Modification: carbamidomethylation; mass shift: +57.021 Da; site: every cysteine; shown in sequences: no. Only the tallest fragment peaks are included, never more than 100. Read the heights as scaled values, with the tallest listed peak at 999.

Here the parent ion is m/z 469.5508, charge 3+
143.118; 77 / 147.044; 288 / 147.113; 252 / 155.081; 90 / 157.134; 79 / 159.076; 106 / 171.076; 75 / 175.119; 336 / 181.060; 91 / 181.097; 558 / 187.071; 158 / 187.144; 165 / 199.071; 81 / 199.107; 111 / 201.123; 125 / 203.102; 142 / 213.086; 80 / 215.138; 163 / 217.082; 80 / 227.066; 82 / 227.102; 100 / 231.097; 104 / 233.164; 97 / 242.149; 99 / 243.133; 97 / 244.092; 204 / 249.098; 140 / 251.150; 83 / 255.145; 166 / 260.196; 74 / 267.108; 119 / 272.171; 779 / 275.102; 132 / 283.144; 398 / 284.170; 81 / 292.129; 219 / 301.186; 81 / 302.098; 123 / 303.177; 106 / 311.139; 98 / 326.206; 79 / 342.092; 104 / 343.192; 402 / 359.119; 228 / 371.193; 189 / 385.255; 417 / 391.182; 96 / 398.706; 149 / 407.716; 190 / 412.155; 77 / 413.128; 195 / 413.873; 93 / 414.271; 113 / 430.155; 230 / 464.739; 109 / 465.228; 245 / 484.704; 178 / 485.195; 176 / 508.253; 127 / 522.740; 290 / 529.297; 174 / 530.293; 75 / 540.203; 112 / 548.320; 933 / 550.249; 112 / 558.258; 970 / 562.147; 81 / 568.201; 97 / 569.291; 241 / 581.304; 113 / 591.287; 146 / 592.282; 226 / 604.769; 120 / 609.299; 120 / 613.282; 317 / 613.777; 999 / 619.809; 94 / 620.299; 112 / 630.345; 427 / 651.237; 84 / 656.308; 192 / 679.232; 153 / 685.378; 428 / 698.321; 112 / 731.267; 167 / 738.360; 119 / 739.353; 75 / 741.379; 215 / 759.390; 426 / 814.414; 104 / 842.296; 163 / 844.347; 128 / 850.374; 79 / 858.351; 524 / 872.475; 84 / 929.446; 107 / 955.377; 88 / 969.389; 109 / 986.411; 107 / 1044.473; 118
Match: YQADDEHYIPR, confident, 99%
Mods: none
Molecular formula: C62H87N17O21
Monoisotopic mass: 1405.6262 Da
Precursor mass error: +3.1 ppm
Order not fixed by the main ion series: Y1-Q2
Fragment assignments:
y10-NH3++	613.777
y9++	558.258
y4	548.320
y2	272.171
y5	685.378
y3	385.255
y5++	343.192
y1	175.119
y10-H2O++	613.282
y8++	522.740
y7++	465.228
int. QADD	430.155
b2	292.129
y6++	407.716
y2-NH3	255.145
b7-NH3	842.296
y6-H2O++	398.706
b2-NH3	275.102
int. ADD	302.098
y8	1044.473
y7	929.446
y6	814.414

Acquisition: The sample material stems from Homo sapiens. Sample conditions: strain: NB4; material: cells; medium: RPMI-1640; method: label-free nanoLC-MS/MS, Q Exactive, Top10 HCD. Fragmentation: HCD.